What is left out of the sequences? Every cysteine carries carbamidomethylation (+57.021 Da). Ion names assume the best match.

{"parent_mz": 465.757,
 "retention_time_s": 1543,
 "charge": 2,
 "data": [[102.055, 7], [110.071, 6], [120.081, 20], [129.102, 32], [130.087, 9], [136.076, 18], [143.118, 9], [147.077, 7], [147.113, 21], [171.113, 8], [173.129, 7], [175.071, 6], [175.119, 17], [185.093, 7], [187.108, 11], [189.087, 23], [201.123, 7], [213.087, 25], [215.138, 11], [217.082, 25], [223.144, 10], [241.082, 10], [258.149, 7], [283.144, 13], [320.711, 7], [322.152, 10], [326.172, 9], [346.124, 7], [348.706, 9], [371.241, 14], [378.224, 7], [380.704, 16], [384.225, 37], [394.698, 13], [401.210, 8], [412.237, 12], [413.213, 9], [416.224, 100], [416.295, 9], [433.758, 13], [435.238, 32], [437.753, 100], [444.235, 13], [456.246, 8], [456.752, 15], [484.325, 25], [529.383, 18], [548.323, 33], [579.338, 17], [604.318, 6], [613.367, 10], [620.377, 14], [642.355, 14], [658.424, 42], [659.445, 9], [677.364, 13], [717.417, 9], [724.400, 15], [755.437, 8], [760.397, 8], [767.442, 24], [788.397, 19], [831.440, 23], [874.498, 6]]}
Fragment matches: imm. E (102.055), a(2) (143.118), b(2) (171.113), y(1) (175.119), y(2) (322.152), int(T[-18.0106]EL) (326.172), y(6)-CH4SO++ (348.706), y(3)-CH4SO (371.241), y(6)++ (380.704), y(7)-CH4SO++ (384.225), y(7)++ (416.224), precursor-CH4SO++ (433.758), y(3) (435.238), precursor-H2O++ (456.752), y(4)-CH4SO (484.325), y(4) (548.323), y(5)-CH4SO (613.367), y(5) (677.364), y(6) (760.397), y(7)-CH4SO (767.442), y(7) (831.440)
Potential peptides:
- VAT[-18.0106]ELIM[+15.9949]R, probability 0.90
Molecular formula: C40H71N11O12S
Matched intensity: 40%
Cleavages seen: 7 of 7
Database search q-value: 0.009
Neutral mass: 929.499 Da
Residues whose order the peaks leave open: none

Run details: Recorded for this sample: run type: standard; material: synthetic tryptic peptide pool. Recorded with HCD fragmentation (instrument: Orbitrap Fusion ETD). No biological sample was used; the peptides were synthesised.